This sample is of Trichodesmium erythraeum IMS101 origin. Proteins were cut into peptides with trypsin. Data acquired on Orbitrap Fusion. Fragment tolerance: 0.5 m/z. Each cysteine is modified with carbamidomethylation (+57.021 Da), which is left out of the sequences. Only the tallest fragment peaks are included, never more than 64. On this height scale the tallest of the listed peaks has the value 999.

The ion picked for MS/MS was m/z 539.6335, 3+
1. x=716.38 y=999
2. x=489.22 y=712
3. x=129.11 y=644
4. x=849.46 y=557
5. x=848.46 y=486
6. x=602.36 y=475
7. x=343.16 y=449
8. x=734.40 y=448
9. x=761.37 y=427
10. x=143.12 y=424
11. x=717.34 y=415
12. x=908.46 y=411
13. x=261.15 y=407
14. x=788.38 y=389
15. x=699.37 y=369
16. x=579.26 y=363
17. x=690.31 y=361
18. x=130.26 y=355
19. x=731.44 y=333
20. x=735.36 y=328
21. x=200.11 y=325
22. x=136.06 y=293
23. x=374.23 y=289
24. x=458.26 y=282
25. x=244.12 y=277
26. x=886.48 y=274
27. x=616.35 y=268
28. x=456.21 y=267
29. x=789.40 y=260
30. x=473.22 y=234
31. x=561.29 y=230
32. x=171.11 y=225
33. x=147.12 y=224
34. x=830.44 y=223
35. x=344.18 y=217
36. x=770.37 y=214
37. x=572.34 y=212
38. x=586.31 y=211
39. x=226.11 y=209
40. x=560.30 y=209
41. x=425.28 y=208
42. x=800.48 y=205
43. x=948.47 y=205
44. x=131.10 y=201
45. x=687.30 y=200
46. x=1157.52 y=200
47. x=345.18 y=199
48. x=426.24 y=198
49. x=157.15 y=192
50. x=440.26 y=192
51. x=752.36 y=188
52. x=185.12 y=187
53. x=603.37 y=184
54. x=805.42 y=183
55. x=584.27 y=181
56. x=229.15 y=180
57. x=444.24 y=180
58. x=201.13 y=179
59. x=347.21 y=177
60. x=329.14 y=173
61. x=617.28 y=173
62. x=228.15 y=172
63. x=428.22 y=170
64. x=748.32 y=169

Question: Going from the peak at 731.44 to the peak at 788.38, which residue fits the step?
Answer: Subtraction gives 56.94, which matches the residue mass of glycine (G) (57.02).

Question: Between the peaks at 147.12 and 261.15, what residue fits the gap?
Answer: Gap: 114.03 | Match: asparagine (N) | Residue mass: 114.04

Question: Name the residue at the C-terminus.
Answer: Lysine, written K.

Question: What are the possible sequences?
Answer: TDKLTTAGLNIDLNK
Chance of being right: 99%
Runners-up: none found

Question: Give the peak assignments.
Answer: 129.11 is y1-H2O, 147.12 is y1, 244.12 is y2-NH3, 261.15 is y2, 374.23 is y3, 440.26 is b4-H2O, 444.24 is y8²⁺, 458.26 is b4, 489.22 is y4, 602.36 is y5, 603.37 is y5 M+1, 699.37 is y6-NH3, 716.38 is y6, 717.34 is y6 M+1, 731.44 is b7, 770.37 is b8-H2O, 788.38 is b8, 886.48 is y8